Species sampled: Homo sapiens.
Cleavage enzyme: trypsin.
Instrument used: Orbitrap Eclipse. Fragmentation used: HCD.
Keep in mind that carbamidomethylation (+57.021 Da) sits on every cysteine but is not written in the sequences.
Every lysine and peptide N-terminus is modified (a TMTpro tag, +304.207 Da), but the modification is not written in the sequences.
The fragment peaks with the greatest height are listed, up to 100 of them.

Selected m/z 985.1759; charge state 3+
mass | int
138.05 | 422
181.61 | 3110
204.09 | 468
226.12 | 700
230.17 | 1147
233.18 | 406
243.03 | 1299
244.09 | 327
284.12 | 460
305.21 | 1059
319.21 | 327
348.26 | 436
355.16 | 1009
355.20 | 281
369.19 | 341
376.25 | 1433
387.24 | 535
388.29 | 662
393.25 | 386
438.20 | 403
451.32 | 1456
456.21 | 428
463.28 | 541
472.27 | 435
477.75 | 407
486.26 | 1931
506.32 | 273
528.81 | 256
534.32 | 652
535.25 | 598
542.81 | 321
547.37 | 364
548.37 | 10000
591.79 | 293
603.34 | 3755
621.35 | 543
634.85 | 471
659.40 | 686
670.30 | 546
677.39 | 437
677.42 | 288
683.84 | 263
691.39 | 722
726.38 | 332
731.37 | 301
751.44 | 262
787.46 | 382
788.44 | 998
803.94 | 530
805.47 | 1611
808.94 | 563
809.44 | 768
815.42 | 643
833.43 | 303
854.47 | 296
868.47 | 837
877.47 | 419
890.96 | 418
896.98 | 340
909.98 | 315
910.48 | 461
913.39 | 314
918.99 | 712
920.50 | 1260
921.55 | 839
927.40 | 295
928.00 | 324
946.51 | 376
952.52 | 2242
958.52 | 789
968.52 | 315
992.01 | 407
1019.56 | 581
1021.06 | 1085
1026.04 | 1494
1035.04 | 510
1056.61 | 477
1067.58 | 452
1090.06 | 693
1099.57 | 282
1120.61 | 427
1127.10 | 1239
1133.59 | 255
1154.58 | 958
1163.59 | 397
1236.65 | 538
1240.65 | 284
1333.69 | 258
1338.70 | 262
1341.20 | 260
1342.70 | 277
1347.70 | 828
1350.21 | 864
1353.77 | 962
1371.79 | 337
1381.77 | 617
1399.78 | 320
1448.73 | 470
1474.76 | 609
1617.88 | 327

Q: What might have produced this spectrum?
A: ASAS(+79.97)PDRIPSLPQETVDQEPK (confidence 99%)

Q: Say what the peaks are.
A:
  226.12 int PQ
  244.09 int DQ
  305.21 tag ion
  348.26 a1
  355.16 int PQE
  369.19 int PDR
  376.25 b1
  451.32 y1
  456.21 int PQET
  463.28 b2
  486.26 b7-H3PO4(2+)
  506.32 a3
  534.32 b3
  535.25 b7(2+)
  542.81 b8-H3PO4(2+)
  548.37 y2
  591.79 b8(2+)
  603.34 b4-H3PO4
  634.85 b10-H3PO4(2+)
  659.40 y3-H2O
  670.30 int PQETVD
  677.42 y3
  683.84 b10(2+)
  691.39 b11-H3PO4(2+)
  731.37 b11-H2O(2+)
  787.46 y4-H2O
  788.44 y4-NH3
  803.94 b13-H3PO4(2+)
  805.47 y4
  815.42 b6-H3PO4
  868.47 b14-H3PO4(2+)
  877.47 y13-H2O(2+)
  913.39 b6
  918.99 b15-H3PO4(2+)
  920.50 y5
  952.52 precursor-H3PO4(3+)
  968.52 b16-H3PO4(2+)
  1019.56 y6
  1021.06 y15(2+)
  1026.04 b17-H3PO4(2+)
  1090.06 b18-H3PO4(2+)
  1120.61 y7
  1127.10 y17(2+)
  1154.58 b19-H3PO4(2+)
  1240.65 y20-H3PO4(2+)
  1381.77 b11-H3PO4
  1474.76 y10